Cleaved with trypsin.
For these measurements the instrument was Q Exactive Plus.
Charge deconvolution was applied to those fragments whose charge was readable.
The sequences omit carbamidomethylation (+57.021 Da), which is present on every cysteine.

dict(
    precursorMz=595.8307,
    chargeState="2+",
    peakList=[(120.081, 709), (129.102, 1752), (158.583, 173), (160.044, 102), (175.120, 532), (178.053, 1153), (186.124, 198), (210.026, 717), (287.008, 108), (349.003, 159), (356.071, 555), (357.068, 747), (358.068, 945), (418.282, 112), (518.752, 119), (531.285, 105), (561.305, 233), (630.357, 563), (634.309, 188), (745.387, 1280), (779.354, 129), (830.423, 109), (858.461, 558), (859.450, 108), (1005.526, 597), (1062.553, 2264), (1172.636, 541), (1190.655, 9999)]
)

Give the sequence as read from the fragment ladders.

A neutral mass of 1189.647 Da follows from the precursor at m/z 595.8307 with charge 2+.

y series from the C-terminal end, starting value H2O + H+ (19.018):
y1 175.120: +156.102 = R
y? 531.285: +356.165 = a stretch of undetermined residues
y? 630.357: +99.072 = V
y? 745.387: +115.030 = D
y? 858.461: +113.074 = L/I
y? 1005.526: +147.065 = F
y? 1062.553: +57.027 = G
From the last y ion to the intact peptide (MH+): 128.10 = K

The b series goes from the N-terminus, and its starting value is a proton (1.007):
b2 186.124: +185.117 = a gap that could be G + K
b? 561.305: +375.181 = a stretch of undetermined residues

Combined: KGFLDV<356.165>R. These steps give only the mass of each gap. Mass does not tell L from I, so L stands for either.

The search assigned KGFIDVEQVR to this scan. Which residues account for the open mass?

356.165: EQV, 356.170 by calculation
Total: 1189.646 Da calculated, 1189.647 Da from the precursor.

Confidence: near certain, 99%
Marked peaks: 175.120 (y1), 531.285 (y4), 630.357 (y5), 745.387 (y6), 858.461 (y7), 1005.526 (y8), 1062.553 (y9), 186.124 (b2), 561.305 (b5), 1190.655 (precursor), 120.081 (immonium F)